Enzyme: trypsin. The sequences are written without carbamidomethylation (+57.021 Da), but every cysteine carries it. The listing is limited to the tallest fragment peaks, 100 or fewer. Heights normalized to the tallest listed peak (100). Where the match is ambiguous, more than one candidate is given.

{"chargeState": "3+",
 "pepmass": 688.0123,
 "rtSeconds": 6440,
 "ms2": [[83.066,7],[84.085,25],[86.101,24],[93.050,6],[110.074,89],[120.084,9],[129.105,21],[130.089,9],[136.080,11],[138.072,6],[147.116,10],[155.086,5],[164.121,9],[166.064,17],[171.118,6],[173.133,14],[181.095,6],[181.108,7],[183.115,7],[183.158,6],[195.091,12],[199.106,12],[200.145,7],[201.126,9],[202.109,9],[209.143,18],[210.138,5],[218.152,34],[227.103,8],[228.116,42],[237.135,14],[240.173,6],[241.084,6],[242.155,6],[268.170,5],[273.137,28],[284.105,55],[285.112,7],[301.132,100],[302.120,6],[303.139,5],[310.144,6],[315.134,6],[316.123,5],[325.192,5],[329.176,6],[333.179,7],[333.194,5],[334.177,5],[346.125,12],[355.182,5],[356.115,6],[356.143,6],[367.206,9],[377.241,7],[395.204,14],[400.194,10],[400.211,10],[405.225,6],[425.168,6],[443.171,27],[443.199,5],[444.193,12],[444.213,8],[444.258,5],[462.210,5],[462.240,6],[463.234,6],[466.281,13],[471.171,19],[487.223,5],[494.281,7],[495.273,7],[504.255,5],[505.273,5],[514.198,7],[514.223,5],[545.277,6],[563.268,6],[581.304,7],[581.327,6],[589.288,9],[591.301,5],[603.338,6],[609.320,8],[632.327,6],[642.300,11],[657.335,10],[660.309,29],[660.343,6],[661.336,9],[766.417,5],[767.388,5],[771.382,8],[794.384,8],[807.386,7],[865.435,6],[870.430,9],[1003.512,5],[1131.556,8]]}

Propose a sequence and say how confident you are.
YHVSGLHHGPIGFPTEDAK
Chance of being right: 99%
Other candidates: nothing close

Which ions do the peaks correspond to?
301.132: b2+; 218.152: y2+; 660.309: y6+; 273.137: a2+; 395.204: int(SGLH); 346.125: int(TED); 642.300: y6-H2O+; 657.335: b6+; 400.194: b3+; 130.089: y1-NH3+; 201.126: y2-NH3+; 1131.556: y11+; 444.213: y4-H2O+; 794.384: b7+; 333.179: y3+; 807.386: y7+; 405.225: int(HGPI); 329.176: b6++; 865.435: b16++; 563.268: y5+; 487.223: b4+

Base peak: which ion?
Ion b2+ is the peak at m/z 301.132: the first 2 residues (YH), charge 1+.

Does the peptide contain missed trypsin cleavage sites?
Missed sites: 0.